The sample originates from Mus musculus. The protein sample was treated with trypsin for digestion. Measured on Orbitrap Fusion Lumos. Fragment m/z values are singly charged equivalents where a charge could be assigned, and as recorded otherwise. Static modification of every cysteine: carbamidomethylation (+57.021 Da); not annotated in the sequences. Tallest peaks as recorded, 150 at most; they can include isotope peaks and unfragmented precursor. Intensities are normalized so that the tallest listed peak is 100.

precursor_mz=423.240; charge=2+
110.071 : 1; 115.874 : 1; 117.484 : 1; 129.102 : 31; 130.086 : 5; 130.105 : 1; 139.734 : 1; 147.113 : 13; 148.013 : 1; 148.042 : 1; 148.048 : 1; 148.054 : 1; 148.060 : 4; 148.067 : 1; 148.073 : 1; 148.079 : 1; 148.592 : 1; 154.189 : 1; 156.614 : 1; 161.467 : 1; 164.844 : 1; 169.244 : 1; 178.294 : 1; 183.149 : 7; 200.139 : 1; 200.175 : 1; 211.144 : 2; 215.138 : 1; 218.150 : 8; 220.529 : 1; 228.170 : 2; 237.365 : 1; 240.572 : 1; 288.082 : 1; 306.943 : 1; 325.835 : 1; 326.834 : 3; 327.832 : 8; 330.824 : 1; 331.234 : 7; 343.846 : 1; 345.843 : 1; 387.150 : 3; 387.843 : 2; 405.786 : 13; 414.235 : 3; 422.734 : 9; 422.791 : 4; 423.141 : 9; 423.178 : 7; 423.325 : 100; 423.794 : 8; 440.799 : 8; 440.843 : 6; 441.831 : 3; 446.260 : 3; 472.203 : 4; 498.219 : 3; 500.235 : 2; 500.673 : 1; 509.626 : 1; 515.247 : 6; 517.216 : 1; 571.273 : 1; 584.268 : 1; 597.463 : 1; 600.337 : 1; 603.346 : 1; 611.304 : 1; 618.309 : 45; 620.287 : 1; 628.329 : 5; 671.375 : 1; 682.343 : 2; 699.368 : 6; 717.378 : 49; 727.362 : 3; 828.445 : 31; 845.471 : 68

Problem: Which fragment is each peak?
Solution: y1 147.113 | y2 218.150 | y3 331.234 | y4 446.260 | y6 618.309 | y7 717.378 | b2 228.170 | b5 515.247 | b6 628.329 | b7 699.368 | y1-H2O 129.102 | y1-NH3 130.086 | y2-H2O 200.139 | b2-NH3 211.144 | b5-NH3 498.219 | b6-NH3 611.304 | b7-NH3 682.343 | a2 200.175 | a6 600.337 | a7 671.375 | prec-H2O++ 414.235 | prec 845.471 | internal GDD 288.082 | internal VGDD 387.150 | y1-H2O 13C 130.105

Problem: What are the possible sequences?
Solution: KVGDDIAK
How sure: 99%

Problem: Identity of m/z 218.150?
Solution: The peak at m/z 218.150 is y2: the last 2 residues (AK), charge 1+.

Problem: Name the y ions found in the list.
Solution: y1, y2, y3, y4, y6 and y7.